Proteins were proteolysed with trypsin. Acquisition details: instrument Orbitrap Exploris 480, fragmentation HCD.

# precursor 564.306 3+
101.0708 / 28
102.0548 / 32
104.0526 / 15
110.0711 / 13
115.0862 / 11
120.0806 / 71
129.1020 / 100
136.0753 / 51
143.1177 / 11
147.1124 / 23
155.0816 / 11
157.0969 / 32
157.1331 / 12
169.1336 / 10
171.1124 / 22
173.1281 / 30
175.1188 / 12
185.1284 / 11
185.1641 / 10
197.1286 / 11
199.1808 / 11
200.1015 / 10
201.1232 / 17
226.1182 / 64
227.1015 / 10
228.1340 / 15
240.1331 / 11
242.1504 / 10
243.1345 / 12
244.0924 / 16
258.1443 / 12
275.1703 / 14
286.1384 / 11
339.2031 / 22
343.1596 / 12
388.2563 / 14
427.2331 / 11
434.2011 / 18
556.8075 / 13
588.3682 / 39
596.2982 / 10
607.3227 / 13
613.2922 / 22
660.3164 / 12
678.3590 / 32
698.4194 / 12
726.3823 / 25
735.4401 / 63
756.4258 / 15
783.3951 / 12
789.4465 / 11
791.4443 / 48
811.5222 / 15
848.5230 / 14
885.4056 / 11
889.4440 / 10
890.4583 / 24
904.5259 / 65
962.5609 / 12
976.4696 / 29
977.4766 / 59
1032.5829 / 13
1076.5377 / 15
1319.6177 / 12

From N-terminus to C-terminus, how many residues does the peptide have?
Number of residues: 15.

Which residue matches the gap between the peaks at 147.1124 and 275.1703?
Observed 128.0579, residue mass 128.0586, matched to glutamine (Q).

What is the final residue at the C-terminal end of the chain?
K (lysine).

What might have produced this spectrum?
GVESQDLNIFSLIQK
ID confidence: high, 99%

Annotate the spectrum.
imm Q at 101.0708; imm E at 102.0548; imm F at 120.0806; a2 at 129.1020; y1 at 147.1124; b2 at 157.0969; a3 at 258.1443; y2 at 275.1703; b3 at 286.1384; DLN internal at 343.1596; y3 at 388.2563; y5 at 588.3682; y6 at 735.4401; y7 at 848.5230; y8 at 962.5609